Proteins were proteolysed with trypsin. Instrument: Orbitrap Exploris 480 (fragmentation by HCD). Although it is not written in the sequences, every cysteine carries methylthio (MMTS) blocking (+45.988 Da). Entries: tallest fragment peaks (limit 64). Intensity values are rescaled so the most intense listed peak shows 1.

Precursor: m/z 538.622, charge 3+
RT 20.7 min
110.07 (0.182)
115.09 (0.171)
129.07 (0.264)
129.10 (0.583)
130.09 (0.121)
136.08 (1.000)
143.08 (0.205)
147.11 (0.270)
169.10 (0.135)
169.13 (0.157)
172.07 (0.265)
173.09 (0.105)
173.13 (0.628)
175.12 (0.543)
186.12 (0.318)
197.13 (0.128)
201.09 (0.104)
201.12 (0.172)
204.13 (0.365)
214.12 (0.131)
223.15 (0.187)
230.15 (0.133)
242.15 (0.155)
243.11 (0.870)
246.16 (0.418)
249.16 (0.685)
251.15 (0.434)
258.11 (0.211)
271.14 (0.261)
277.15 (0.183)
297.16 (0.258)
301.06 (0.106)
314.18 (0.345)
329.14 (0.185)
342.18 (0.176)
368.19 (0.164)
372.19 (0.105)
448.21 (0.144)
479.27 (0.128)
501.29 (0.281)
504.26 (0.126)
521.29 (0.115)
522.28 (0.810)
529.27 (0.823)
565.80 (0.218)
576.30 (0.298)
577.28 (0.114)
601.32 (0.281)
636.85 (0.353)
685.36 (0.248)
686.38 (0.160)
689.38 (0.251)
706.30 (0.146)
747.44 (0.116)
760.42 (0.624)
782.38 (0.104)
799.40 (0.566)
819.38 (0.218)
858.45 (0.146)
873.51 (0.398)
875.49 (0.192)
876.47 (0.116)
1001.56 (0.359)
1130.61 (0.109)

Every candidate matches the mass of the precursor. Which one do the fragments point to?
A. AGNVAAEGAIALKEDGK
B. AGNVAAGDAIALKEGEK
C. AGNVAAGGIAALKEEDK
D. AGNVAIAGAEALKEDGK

AGNVAAEGAIALKEDGK, candidate A. b and y ions matched: 17 for A, 9 for B, 9 for C and 12 for D.

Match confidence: 0.99
Matched peaks: 129.07 [b2], 129.10 [y1-H2O], 130.09 [y1-NH3], 147.11 [y1], 186.12 [y2-H2O], 204.13 [y2], 242.15 [int. VAA], 243.11 [b3], 258.11 [int. AEG], 271.14 [int. GNV], 314.18 [a4], 329.14 [int. AAEG], 342.18 [b4], 448.21 [y4], 501.29 [y10^2], 565.80 [y11^2], 576.30 [y5], 601.32 [y12^2], 636.85 [y13^2], 686.38 [y14^2], 689.38 [y6], 760.42 [y7], 873.51 [y8], 1001.56 [y10], 1130.61 [y11]